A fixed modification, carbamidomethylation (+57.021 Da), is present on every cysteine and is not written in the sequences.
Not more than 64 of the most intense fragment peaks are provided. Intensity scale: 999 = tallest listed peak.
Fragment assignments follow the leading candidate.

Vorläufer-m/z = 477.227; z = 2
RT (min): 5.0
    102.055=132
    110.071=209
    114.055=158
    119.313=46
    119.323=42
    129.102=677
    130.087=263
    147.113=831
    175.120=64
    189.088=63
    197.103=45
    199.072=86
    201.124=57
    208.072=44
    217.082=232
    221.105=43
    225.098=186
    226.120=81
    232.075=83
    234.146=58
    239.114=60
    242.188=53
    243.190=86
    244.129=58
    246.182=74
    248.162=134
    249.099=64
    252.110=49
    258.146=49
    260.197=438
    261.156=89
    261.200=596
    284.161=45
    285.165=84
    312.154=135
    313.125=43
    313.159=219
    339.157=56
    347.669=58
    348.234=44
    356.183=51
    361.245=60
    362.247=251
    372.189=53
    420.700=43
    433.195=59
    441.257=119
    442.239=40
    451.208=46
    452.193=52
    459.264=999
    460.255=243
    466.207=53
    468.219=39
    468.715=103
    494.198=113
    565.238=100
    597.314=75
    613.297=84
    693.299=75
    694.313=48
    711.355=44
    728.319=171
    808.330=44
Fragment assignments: 147.11 (y1 +K), 261.16 (y2 +N), 460.26 (y4 +AQ), 597.31 (y5 +H), 711.36 (y6 +N), 356.18 (y6++), 420.70 (y7++ +E), 114.06 (b1 +(+42.01)-A), 494.20 (b4 +ENH), 565.24 (b5 +A), 693.30 (b6 +Q), 129.10 (y1-H2O), 130.09 (y1-NH3), 244.13 (y2-NH3), 372.19 (y3-NH3), 442.24 (y4-H2O), 347.67 (y6-NH3++), 466.21 (a4), 468.22 (precursor-H2O++), 468.72 (precursor-NH3++), 451.21 (internal NHAQ), 452.19 (internal ENHA), 102.06 (immonium E), 110.07 (immonium H)
Peptide: (+42.01)-AENHAQNK, probability 99%
Formula: C38H60N14O15
Monoisotopic mass: 952.4363 Da
Explained intensity: 41%
Bonds covered: 7 of 7

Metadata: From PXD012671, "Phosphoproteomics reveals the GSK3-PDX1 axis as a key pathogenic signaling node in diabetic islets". Species listed for the study: Homo sapiens and Mus musculus. Experimental condition: material: pancreatic islets. Digestion enzyme: trypsin. The mass spectrometer used was Q Exactive, with HCD as the fragmentation method.